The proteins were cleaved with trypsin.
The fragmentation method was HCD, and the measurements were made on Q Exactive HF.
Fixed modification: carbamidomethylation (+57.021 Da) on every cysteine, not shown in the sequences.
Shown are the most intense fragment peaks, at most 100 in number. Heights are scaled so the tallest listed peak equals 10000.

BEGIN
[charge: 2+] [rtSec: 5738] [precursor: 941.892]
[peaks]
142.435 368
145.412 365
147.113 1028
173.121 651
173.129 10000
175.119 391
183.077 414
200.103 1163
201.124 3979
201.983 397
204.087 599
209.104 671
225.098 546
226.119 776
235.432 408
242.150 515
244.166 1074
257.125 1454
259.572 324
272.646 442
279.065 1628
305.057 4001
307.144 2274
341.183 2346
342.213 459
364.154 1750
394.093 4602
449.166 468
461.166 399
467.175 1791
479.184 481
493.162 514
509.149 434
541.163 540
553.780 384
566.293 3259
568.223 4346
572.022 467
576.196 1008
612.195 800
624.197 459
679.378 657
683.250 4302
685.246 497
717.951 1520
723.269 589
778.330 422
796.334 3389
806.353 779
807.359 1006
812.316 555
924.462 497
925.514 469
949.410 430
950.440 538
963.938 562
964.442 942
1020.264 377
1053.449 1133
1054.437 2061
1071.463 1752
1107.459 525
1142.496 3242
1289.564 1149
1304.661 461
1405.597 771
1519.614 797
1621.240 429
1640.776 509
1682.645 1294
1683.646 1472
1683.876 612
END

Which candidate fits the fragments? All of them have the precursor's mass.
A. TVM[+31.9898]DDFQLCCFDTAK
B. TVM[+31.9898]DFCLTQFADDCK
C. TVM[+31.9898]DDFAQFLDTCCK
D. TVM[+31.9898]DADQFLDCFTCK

Best fit: C
Matched ions (b and y): 8 for A, 7 for B, 15 for C and 8 for D.

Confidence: 0.90
Annotated peaks: 147.113 [y1], 173.129 [a2], 200.103 [internal AQ], 201.124 [b2], 279.065 [internal M[+31.9898]D], 307.144 [y2], 364.154 [b3], 394.093 [internal M[+31.9898]DD], 449.166 [y3-H2O], 461.166 [b4-H2O], 467.175 [y3], 479.184 [b4], 493.162 [internal VM[+31.9898]DD], 541.163 [internal M[+31.9898]DDF], 568.223 [y4], 576.196 [b5-H2O], 683.250 [y5], 723.269 [b6-H2O], 778.330 [y6-H2O], 796.334 [y6], 812.316 [b7], 1053.449 [y8-H2O], 1054.437 [y8-NH3], 1071.463 [y8], 1142.496 [y9], 1289.564 [y10], 1519.614 [y12], 1682.645 [y13], 1683.646 [y13 iso1]